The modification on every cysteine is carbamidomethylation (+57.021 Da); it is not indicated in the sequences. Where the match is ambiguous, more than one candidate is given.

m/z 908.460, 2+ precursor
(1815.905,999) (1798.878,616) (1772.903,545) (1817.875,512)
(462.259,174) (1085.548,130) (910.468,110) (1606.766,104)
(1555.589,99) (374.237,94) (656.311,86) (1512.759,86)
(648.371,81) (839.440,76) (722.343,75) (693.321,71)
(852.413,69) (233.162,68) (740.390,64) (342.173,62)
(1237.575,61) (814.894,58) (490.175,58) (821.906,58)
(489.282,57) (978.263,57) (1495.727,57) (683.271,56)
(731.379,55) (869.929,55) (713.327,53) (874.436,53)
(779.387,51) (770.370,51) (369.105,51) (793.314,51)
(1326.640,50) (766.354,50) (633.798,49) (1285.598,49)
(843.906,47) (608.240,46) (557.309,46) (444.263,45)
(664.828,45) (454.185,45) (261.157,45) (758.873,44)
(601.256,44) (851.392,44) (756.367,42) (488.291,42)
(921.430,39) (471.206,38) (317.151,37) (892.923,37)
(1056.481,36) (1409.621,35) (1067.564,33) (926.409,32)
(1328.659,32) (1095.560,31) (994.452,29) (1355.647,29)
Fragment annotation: -
Assignment: unknown

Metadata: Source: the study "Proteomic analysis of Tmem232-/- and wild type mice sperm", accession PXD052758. The sample under study is from Mus musculus. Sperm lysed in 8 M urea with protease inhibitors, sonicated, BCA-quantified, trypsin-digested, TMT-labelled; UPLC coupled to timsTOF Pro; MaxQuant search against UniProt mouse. Sample conditions: material: sperm from caudal epididymis; time: 8 weeks old; multiplexed genotypes: Tmem232 knockout and wild type. The digesting enzyme was trypsin. Spectra were acquired on timsTOF Pro. Fragment m/z values are singly charged equivalents where a charge could be assigned, and as recorded otherwise.